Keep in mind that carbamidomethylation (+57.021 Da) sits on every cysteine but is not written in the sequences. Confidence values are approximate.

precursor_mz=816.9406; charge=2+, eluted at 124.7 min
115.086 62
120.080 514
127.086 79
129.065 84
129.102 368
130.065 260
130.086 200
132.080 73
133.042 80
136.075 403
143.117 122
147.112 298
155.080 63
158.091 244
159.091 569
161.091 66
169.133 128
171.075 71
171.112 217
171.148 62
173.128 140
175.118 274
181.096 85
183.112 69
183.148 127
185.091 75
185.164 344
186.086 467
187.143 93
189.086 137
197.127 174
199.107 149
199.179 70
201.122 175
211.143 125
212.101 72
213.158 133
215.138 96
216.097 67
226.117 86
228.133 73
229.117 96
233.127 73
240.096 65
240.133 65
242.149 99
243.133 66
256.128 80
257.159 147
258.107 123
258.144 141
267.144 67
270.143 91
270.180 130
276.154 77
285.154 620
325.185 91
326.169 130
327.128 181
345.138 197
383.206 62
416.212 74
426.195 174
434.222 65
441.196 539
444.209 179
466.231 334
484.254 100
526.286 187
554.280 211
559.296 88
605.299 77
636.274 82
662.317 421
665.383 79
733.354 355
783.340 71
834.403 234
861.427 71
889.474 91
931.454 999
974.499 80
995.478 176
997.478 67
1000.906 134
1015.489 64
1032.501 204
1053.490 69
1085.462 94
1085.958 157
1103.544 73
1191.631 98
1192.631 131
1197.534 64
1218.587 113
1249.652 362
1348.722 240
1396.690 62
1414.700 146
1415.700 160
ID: NAVVGGFVSHYLLEK
Probability correct: 0.99
Modified residues: none; Monoisotopic mass: 1631.8671 Da; Explained intensity: 28%; From protein: Unconventional myosin-VI (MYO6, A0A671YSM6); Residues: 218-232; Taxon: Sparus aurata; Observed mass: 1631.867 Da; Residues the ladder does not order: N1-A2, G6-V8, S9-H10, Y11-L13
Explained peaks: 285.154 (b3) | 120.080 (immonium F) | 186.086 (b2) | 136.075 (immonium Y) | 129.102 (y1-H2O) | 1249.652 (y11) | 147.112 (y1) | 158.091 (a2) | 1348.722 (y12) | 130.086 (y1-NH3) | 257.159 (a3) | 258.144 (y2-H2O) | 1192.631 (y10) | 270.180 (int. AVV) | 889.474 (y7) | 665.383 (y5) | 276.154 (y2) | 267.144 (b3-H2O)

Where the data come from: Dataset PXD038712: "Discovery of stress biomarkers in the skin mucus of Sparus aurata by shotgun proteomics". The origin of the sample is Sparus aurata. Sample conditions: material: skin mucus; treatment: hypoxia. Peptides were generated by digestion with trypsin. Spectrometer: Q Exactive.